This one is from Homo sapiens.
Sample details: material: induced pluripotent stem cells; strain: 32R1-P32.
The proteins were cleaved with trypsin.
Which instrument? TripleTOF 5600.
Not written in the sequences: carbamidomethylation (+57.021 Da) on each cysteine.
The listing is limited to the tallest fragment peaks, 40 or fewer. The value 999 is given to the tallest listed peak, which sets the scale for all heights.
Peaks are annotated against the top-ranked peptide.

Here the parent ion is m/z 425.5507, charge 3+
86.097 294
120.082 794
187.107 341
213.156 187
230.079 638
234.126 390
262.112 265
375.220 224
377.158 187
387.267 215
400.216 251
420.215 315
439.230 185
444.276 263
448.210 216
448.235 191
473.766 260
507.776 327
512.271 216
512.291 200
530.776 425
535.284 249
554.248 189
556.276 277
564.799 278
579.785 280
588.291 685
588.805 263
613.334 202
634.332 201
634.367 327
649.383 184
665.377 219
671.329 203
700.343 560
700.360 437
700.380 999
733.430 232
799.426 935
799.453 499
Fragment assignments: y3 +LDK (375.220) | y4 +H (512.291) | y5 +T (613.334) | y6 +S (700.360) | y7 +V (799.426) | y7++ (400.216) | y9++ +NF (530.776) | y10++ +D (588.291) | y10-NH3++ (579.785) | a2 (187.107) | STHL internal (439.230) | L/I immonium (86.097) | F immonium (120.082)
Proposed peptide: VDNFVSTHLDK [99%]
Modified residues: none; Formula: C56H87N15O19; Calculated mass: 1273.6303 Da; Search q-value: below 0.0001; Organism: Homo sapiens